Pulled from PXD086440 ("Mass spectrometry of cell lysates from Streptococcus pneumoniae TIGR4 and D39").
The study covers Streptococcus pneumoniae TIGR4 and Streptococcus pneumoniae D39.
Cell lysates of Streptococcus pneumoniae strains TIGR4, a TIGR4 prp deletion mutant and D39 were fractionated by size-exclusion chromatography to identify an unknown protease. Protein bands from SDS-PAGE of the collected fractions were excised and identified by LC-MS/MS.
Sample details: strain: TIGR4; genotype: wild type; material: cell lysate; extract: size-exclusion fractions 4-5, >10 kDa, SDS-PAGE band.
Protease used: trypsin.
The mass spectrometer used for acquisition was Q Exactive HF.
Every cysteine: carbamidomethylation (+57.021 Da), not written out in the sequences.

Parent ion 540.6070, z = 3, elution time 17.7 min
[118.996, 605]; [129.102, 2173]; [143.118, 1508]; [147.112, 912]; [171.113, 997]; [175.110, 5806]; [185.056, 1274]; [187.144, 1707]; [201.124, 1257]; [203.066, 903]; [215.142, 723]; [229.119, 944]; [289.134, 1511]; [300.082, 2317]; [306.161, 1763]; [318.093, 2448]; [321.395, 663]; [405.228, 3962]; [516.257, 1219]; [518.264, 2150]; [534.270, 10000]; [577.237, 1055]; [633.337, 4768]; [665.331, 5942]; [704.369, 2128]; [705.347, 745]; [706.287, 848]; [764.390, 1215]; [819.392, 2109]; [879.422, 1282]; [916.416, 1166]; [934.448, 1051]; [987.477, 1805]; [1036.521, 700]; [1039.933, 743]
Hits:
#1 KKAEQTDDAVEVMR (confident)
PTMs: none | Monoisotopic mass: 1618.7985 Da | Error: +0.4 ppm | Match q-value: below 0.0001 | From protein: DhaL domain-containing protein (SP_0443, A0A0H2UNS2) | Location: 144-157 | Species: Streptococcus pneumoniae | Residues the ladder does not order: A3-T6, M13-R14
Fragment matches: 129.102 is b2^2, 143.118 is internal AV-CO, 171.113 is internal AV, 201.124 is internal VE-CO, 229.119 is internal VE, 289.134 is y2-NH3, 306.161 is y2, 405.228 is y3, 516.257 is y4-H2O, 534.270 is y4, 633.337 is y5, 704.369 is y6, 819.392 is y7, 916.416 is y8-H2O, 934.448 is y8, 987.477 is b9